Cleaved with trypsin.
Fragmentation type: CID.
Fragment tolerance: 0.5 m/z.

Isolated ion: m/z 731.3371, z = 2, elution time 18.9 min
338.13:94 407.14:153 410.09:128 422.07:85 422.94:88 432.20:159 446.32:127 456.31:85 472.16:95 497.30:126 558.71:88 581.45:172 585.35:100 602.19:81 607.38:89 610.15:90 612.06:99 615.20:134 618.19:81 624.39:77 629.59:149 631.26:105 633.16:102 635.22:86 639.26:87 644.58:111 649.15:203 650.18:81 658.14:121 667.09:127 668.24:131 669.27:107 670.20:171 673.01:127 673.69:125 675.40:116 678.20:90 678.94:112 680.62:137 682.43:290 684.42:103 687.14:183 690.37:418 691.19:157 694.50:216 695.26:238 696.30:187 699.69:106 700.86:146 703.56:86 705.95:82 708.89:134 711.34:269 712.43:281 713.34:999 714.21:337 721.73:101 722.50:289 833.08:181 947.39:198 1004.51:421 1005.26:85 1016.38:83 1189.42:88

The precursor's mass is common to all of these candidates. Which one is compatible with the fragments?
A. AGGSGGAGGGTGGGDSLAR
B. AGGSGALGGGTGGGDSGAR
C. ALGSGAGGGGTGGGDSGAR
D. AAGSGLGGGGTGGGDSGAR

A fits best. b and y ion matches: 12 for A, 5 for B, 4 for C and 3 for D.

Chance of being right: 99%
Labelled peaks: 446.32 is y4 | 618.19 is y6 | 675.40 is y7 | 947.39 is y11 | 1004.51 is y12 | 1189.42 is y15 | 1016.38 is b15 | 497.30 is b8-H2O | 722.50 is precursor-H2O^2